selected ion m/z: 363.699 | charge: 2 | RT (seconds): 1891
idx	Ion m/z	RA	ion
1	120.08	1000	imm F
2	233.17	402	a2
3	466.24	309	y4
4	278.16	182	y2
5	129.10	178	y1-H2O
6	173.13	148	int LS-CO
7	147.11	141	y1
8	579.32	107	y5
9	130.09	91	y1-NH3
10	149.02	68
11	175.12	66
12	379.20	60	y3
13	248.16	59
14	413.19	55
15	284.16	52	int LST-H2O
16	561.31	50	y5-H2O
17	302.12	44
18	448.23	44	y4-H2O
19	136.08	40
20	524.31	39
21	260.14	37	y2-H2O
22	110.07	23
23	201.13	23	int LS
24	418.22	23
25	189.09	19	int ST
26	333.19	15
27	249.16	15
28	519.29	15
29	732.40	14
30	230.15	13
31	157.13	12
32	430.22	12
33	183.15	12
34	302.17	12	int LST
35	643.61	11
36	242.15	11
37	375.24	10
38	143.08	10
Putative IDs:
* FLSTMK, 0.99
Molecular formula: C33H55N7O9S

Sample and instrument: The sample analysed here came from Homo sapiens. Proteins were cut into peptides with trypsin. Peptide fragmentation: HCD.